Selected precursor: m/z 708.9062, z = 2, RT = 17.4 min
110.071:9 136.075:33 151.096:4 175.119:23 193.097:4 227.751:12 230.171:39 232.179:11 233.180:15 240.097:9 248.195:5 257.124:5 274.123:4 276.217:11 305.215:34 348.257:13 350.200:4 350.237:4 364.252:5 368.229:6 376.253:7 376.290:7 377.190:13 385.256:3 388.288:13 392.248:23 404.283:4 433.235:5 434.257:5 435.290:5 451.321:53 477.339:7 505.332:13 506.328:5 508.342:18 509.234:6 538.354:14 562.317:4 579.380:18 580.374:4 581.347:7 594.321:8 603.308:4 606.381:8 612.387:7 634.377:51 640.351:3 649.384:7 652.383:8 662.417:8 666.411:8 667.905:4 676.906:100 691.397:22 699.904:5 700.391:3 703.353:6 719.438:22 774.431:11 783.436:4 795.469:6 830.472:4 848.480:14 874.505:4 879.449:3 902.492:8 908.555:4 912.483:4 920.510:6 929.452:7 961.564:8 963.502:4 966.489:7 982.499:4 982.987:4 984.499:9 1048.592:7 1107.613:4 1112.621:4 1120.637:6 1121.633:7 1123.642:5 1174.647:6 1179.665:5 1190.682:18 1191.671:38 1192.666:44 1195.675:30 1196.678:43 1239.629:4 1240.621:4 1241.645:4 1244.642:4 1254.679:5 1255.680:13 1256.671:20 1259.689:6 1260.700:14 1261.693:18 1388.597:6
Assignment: [TMTpro]-SLEGM[Oxidation]QK[TMTpro] - 0.98
Mods: a TMTpro tag on the N-terminus, oxidation on M5 and a TMTpro tag on K7; Formula: C48[13C]14H107N11[15N]4O19S; Explained intensity: 36%; Cleavages seen: 6 of 6; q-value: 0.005; Taxon: Homo sapiens; Precursor neutral mass: 1415.798 Da; Order taken from the database: none
Ions assigned: whole tag at 305.22; a1 at 364.25; b1 at 392.25; y1 at 451.32; a2 at 477.34; b2 at 505.33; y2 at 579.38; a3 at 606.38; b3 at 634.38; y3-CH4SO at 662.42; precursor-CH4SO²⁺ at 676.91; b4 at 691.40; precursor-H2O²⁺ at 699.90; precursor-NH3²⁺ at 700.39; y4-CH4SO at 719.44; b5-CH4SO at 774.43; y4 at 783.44; y5-CH4SO at 848.48; b6-CH4SO at 902.49; y5 at 912.48; y6-CH4SO at 961.56; b6 at 966.49

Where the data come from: The origin of the sample is Homo sapiens. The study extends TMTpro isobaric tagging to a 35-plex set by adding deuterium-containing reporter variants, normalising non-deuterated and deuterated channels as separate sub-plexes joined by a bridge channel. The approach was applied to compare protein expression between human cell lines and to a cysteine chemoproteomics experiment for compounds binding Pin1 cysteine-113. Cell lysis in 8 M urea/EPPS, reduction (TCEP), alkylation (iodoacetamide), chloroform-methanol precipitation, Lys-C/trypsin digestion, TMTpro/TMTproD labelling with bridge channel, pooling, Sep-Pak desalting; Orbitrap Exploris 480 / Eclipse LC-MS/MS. Recorded for this sample: material: cells. Proteins were cut into peptides with trypsin. Peptides were fragmented with HCD.